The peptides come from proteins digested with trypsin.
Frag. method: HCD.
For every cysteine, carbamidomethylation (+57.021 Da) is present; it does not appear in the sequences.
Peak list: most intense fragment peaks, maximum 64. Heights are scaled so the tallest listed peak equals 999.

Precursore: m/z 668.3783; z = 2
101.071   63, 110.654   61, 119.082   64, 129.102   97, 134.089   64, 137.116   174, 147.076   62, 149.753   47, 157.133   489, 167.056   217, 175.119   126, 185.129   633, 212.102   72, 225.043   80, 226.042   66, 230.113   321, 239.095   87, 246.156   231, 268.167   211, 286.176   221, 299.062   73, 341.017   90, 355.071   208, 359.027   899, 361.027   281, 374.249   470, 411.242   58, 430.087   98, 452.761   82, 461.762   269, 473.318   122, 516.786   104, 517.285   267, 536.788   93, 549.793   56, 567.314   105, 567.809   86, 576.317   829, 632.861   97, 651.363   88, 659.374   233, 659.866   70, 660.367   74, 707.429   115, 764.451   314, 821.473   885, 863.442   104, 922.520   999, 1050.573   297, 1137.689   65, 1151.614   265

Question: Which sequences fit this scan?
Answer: ALTQTGGPHVKAR
ID confidence: 0.99

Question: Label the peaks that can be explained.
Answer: 175.12: y1; 246.16: y2; 374.25: y3; 473.32: y4; 707.43: y6; 764.45: y7; 821.47: y8; 411.24: y8 2+; 922.52: y9; 461.76: y9 2+; 1050.57: y10; 576.32: y11 2+; 632.86: y12 2+; 185.13: b2; 286.18: b3; 863.44: b9; 452.76: y9-H2O 2+; 516.79: y10-H2O 2+; 517.29: y10-NH3 2+; 567.31: y11-H2O 2+; 567.81: y11-NH3 2+; 268.17: b3-H2O; 157.13: a2; 659.37: parent-H2O 2+; 659.87: parent-NH3 2+; 212.10: int. GGP; 230.11: int. TQ; 101.07: imm Q; 660.37: parent-NH3 2+ 13C

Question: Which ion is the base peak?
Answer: That peak, m/z 922.520, is y9: the last 9 residues (TGGPHVKAR), charge 1+.

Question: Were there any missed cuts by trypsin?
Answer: 1, namely after K11.